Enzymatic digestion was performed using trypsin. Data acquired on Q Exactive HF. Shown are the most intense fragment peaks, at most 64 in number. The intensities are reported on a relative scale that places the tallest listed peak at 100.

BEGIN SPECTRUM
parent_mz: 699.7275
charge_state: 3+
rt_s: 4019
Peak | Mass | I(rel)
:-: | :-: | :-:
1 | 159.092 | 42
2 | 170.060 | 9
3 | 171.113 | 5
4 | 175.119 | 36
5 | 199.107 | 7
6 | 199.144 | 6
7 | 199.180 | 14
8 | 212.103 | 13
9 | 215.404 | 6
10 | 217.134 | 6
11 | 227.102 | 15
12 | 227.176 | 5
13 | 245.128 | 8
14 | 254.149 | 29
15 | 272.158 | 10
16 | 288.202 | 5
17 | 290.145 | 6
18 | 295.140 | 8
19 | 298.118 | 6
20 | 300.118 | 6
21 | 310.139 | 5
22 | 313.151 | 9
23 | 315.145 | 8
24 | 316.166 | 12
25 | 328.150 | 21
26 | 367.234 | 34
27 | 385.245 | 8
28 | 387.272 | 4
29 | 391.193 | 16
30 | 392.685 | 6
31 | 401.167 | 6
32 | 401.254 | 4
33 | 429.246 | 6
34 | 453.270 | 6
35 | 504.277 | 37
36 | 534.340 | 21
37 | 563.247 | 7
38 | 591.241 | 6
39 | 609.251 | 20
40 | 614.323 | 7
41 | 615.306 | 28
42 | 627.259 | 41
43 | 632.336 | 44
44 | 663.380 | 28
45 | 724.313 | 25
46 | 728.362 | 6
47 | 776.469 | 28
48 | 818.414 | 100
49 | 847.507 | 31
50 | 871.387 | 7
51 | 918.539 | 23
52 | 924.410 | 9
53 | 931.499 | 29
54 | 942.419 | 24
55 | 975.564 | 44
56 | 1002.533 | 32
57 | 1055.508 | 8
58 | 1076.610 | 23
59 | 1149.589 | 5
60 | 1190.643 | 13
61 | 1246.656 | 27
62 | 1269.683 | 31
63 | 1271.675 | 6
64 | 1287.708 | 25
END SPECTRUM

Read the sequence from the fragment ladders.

Neutral mass 2096.161 Da (precursor m/z 699.7275, 3+).

y ladder as read from the C-terminus, with water plus a proton (19.018) as the base:
y1 175.119: +156.101 = R
y2 288.202: +113.083 = L/I
y3 387.272: +99.070 = V
y4 534.340: +147.068 = F
y5 663.380: +129.040 = E
y6 776.469: +113.089 = L/I
y7 847.507: +71.038 = A
y8 918.539: +71.032 = A
y9 975.564: +57.025 = G
y10 1076.610: +101.046 = T
y11 1190.643: +114.033 = N
y12 1287.708: +97.065 = P
Delta (MH+ - last y): 809.46 = an unresolved gap

b ions: N-terminus first, starting mass one proton (1.007):
b1 171.113: +170.106 = L/I with the terminal +57.02
b2 272.158: +101.045 = T
b3 385.245: +113.087 = L/I

The complement of y 1287.708 lies 425.22 from b 385.245: an unresolved gap

From these steps alone: [+57.0215]-LTL{425.22}PNTGAALEFVLR. Any L could be I.

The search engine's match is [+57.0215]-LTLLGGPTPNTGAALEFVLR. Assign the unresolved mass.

LGGPT weighs 425.227, for the gap of 425.22.
Whole peptide: calculated 2096.163 Da, measured 2096.161.

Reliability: 0.85
Peak annotations: 171.113 = b1, 175.119 = y1, 212.103 = int(GGP), 254.149 = b2-H2O, 272.158 = b2, 288.202 = y2, 295.140 = int(TPN-H2O), 313.151 = int(TPN), 367.234 = b3-H2O, 385.245 = b3, 387.272 = y3, 534.340 = y4, 663.380 = y5, 776.469 = y6, 847.507 = y7, 918.539 = y8, 975.564 = y9, 1076.610 = y10, 1190.643 = y11, 1269.683 = y12-H2O, 1287.708 = y12